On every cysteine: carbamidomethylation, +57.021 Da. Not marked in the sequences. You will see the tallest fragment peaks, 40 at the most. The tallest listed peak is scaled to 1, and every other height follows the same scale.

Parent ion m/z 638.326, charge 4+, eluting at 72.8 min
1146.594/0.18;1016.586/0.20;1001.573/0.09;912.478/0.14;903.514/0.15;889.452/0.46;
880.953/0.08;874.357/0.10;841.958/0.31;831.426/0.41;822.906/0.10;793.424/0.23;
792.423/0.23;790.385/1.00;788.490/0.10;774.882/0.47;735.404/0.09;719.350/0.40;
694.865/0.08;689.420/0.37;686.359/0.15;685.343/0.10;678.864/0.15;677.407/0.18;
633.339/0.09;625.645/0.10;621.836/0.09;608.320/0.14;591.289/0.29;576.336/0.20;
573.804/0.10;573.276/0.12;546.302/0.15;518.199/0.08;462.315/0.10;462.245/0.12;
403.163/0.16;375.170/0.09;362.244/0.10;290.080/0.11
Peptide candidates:
  HPQVEQAVLCEIDQDVIDVSKK, almost certain, 99%
Mods: only the fixed ones
Cleavages seen: 13 of 21
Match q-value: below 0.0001
Measured neutral mass: 2549.275 Da
Peak labels:
1146.594/0.18 y10;1016.586/0.20 none;1001.573/0.09 none;912.478/0.14 none;903.514/0.15 y8;889.452/0.46 b8;
880.953/0.08 y15 2+;874.357/0.10 none;841.958/0.31 none;831.426/0.41 y14 2+;822.906/0.10 y14-NH3 2+;793.424/0.23 none;
792.423/0.23 none;790.385/1.00 b7;788.490/0.10 y7;774.882/0.47 y13 2+;735.404/0.09 none;719.350/0.40 b6;
694.865/0.08 y12 2+;689.420/0.37 y6;686.359/0.15 y12-NH3 2+;685.343/0.10 none;678.864/0.15 none;677.407/0.18 none;
633.339/0.09 none;625.645/0.10 none;621.836/0.09 y11-NH3 2+;608.320/0.14 none;591.289/0.29 b5;576.336/0.20 y5;
573.804/0.10 y10 2+;573.276/0.12 b5-H2O;546.302/0.15 none;518.199/0.08 none;462.315/0.10 none;462.245/0.12 b4;
403.163/0.16 LCE internal;375.170/0.09 none;362.244/0.10 y3;290.080/0.11 CE internal

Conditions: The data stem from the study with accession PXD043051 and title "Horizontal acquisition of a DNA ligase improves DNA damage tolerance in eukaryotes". Taxon: Adineta vaga. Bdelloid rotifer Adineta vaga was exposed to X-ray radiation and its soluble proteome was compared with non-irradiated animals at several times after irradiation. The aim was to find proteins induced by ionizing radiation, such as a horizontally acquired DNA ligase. Sample details: material: whole animal soluble protein extract. Protease: trypsin. Acquisition was done on timsTOF Pro.